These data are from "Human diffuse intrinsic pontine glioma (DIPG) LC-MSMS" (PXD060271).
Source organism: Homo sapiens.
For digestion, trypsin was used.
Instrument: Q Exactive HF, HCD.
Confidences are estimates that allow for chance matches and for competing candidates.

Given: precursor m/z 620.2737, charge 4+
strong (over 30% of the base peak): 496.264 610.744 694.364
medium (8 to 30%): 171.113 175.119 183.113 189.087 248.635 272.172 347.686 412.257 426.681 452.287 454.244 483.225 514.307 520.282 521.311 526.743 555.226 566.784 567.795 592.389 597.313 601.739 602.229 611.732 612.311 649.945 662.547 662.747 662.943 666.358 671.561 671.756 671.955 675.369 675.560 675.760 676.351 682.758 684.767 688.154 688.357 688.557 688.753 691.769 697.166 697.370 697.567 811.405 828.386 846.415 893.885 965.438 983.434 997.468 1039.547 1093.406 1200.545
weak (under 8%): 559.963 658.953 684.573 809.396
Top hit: TSSSDTLSEEKNSEC[Propionamide]DPTPSHR, probability 0.40 or another sequence or form, probability 0.60
Annotation:
ion	m/z
y1 +R	175.119
y4 +PSH	496.264
y4^2	248.635
y5 +T	597.313
y6 +P	694.364
y6^2	347.686
y7 +D	809.396
y8 +C[Propionamide]	983.434
y15^2	893.885
b2 +TS	189.087
y6-18	676.351